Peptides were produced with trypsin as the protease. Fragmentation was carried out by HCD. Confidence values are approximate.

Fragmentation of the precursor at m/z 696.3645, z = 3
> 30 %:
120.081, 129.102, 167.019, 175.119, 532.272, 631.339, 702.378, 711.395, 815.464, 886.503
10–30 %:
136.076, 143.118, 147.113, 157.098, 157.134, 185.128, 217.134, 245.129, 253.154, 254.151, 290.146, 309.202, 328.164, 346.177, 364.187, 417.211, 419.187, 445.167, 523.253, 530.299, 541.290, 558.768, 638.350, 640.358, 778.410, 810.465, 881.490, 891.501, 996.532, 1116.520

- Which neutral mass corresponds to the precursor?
  (m/z − 1.00728) × 3 = 2086.072 Da.

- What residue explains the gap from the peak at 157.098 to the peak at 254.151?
  The gap comes to 97.053. The residue that fits is proline (P), residue mass 97.053.

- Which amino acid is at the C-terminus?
  It is arginine (R).

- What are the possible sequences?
  - (carb)-LPFTALGSGQDAALAVLEDR [0.99]

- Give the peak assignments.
  175.119 (y1 +R) | 290.146 (y2 +D) | 419.187 (y3 +E) | 532.272 (y4 +L) | 631.339 (y5 +V) | 702.378 (y6 +A) | 815.464 (y7 +L) | 886.503 (y8 +A) | 157.098 (b1 +(carb)-L) | 254.151 (b2 +P) | 129.102 (a1) | 157.134 (internal-AL-CO) | 185.128 (internal-AL) | 217.134 (internal-PF-CO) | 245.129 (internal-PF) | 328.164 (internal-PFT-H2O) | 346.177 (internal-PFT) | 417.211 (internal-PFTA) | 530.299 (internal-PFTAL) | 120.081 (immonium F)